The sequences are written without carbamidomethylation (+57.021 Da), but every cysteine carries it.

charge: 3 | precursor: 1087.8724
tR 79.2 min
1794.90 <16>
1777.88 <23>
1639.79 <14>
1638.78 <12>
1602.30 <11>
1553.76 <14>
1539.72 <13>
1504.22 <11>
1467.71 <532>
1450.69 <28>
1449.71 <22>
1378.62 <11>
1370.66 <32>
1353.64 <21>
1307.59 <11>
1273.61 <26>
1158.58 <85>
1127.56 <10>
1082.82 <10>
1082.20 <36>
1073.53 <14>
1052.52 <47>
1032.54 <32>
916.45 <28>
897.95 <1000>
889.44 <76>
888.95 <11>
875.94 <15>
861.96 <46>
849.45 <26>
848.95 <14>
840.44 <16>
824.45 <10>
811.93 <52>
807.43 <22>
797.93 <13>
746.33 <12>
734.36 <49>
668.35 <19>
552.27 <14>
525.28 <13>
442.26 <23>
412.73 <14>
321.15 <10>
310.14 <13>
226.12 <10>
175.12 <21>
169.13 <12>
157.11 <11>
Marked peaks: 175.12: y1+, 916.45: y7+, 1158.58: y9+, 1273.61: y10+, 1370.66: y11+, 1467.71: y12+, 734.36: y12++, 442.26: b3+, 668.35: b5+, 824.45: b6+, 412.73: b6++, 525.28: b8++, 811.93: b13++, 840.44: b14++, 1794.90: b15+, 897.95: b15++, 1052.52: b18++, 157.11: y1-H2O+, 321.15: y2-NH3+, 1353.64: y11-NH3+, 1449.71: y12-H2O+, 1450.69: y12-NH3+, 807.43: b6-NH3+, 1032.54: b8-NH3+, 1777.88: b15-NH3+, 888.95: b15-H2O++, 889.44: b15-NH3++, 1082.20: precursor-NH3+++, 226.12: int PQ, 310.14: int DPP, 552.27: int PPDLE
Candidates:
* RVWPERPQPVFTEGDPPDLETNSLYYR: 90%
Theoretical neutral mass: 3260.5891 Da
Precursor mass error: +1.9 ppm
Backbone bonds with an ion: 12 of 26
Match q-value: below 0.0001
Protein match: Rhoptry protein ROP7 (ROP7, A0A125YN32)
Protein positions: 171-197
Species: Toxoplasma gondii
Measured neutral mass: 3260.595 Da

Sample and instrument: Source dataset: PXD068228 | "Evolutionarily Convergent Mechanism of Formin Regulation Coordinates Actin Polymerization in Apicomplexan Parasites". Sample organism: Toxoplasma gondii ME49. Sample conditions: strain: ME49; extract: in-gel tryptic digest. The protein sample was treated with trypsin for digestion. The mass spectrometer was Orbitrap Eclipse.